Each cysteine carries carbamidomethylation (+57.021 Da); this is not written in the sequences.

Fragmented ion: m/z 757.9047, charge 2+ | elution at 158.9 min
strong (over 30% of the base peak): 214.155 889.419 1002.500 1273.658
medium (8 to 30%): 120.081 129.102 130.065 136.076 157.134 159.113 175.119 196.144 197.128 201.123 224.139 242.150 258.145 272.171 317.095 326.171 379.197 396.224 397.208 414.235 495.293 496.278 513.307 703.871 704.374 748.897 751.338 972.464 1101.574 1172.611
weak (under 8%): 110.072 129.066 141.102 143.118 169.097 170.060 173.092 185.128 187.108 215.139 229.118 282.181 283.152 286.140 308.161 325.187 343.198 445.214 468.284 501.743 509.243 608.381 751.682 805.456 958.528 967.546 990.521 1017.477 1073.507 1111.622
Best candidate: QITAVIPYYGYAR
Reliability: 90%
Other contenders: QITAVLPYYGYAR, 10%
Mods: none
Formula: C72H107N17O19
Calculated monoisotopic mass: 1513.7929 Da
Intensity explained: 59%
Precursor neutral mass: 1513.795 Da
Labelled peaks (top candidate): 136.076 is Y immonium, 173.092 is internal TA, 175.119 is y1, 197.128 is internal IT-H2O, 214.155 is a2, 215.139 is internal IT, 224.139 is b2-H2O, 242.150 is b2, 325.187 is b3-H2O, 326.171 is b3-NH3, 343.198 is b3, 396.224 is b4-H2O, 397.208 is b4-NH3, 414.235 is b4, 445.214 is y7++, 495.293 is b5-H2O, 496.278 is b5-NH3, 513.307 is b5, 608.381 is b6-H2O, 748.897 is p-H2O++, 889.419 is y7, 1002.500 is y8, 1101.574 is y9, 1172.611 is y10, 1273.658 is y11

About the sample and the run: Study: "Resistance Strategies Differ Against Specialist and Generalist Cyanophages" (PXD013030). Sample conditions: organism: Synechococcus; treatment: cyanophage infection. Protease: trypsin. Acquisition: HCD on Q Exactive.